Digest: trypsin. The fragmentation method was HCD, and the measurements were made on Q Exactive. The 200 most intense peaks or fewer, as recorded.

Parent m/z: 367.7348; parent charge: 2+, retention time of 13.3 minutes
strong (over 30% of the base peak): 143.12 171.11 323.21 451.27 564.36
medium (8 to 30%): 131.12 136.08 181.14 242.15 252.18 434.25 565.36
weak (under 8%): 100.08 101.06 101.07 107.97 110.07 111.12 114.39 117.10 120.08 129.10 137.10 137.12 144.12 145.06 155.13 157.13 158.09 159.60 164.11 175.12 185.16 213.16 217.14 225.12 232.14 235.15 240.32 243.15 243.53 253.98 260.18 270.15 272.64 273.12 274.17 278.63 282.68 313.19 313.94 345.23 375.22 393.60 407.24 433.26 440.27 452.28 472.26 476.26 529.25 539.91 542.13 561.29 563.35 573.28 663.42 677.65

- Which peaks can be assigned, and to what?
  181.14 is y(1), 252.18 is y(2), 323.21 is y(3), 451.27 is y(4), 564.36 is y(5), 282.68 is y(5)²⁺, 663.42 is y(6), 171.11 is b(2), 164.11 is y(1)-NH3, 235.15 is y(2)-NH3, 433.26 is y(4)-H2O, 434.25 is y(4)-NH3, 274.17 is y(5)-NH3²⁺, 143.12 is a(2), 185.16 is int(VL-CO), 213.16 is int(VL), 242.15 is int(LQ), 313.19 is int(LQA), 101.07 is immonium Q, 144.12 is a(2) isotope, 243.15 is int(LQ) isotope, 452.28 is y(4) isotope, 565.36 is y(5) isotope

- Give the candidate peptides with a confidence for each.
  AVLQAAR(+6.02), 99%

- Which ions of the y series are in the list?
  y1, y2, y3, y4, y5 and y6.